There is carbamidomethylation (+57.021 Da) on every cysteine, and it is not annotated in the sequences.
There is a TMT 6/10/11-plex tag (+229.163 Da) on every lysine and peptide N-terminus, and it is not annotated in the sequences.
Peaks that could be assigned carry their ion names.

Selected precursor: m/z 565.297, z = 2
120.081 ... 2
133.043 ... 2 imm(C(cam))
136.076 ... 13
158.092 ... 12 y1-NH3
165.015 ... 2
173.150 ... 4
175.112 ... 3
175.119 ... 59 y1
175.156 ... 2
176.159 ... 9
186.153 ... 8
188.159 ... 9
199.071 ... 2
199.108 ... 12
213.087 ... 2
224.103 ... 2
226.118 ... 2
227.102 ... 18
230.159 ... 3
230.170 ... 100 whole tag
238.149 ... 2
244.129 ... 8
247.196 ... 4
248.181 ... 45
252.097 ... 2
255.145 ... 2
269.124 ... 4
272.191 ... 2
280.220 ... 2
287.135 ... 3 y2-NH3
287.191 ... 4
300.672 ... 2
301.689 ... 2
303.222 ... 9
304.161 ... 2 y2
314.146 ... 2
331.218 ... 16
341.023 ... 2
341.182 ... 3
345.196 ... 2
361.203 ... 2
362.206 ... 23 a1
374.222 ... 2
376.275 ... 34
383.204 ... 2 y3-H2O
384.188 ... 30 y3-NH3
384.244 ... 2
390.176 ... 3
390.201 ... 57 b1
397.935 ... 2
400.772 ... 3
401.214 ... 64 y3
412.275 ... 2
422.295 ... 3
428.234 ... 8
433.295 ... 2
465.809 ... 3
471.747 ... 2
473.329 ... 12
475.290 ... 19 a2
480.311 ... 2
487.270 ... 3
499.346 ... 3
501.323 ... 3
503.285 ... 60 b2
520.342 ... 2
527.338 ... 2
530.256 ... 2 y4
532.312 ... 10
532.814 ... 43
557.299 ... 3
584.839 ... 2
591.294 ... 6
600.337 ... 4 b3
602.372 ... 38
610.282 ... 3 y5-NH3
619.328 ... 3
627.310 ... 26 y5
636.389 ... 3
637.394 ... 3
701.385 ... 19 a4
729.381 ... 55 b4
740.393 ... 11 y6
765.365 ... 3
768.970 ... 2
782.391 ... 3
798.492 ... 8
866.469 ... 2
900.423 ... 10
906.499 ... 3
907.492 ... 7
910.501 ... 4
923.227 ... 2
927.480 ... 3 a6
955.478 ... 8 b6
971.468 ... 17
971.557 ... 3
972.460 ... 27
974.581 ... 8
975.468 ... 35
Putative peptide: CLPEPER
Confidence in the match: 0.99
Elemental formula: C45[13C]4H81N12[15N]O15S | Theoretical neutral mass: 1128.5800 Da | Share of listed intensity explained: 51% | Order taken from the database: none

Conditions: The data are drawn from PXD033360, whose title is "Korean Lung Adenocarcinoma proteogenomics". Taxon: Homo sapiens. The sample: material: lung tissue; clinical group: never-smoker lung adenocarcinoma without EGFR or ALK alteration; extract: tryptic peptides, high-pH reversed-phase fraction, global proteome; fraction: 23. The protein sample was treated with trypsin for digestion. Instrument: Q Exactive; fragmentation: HCD.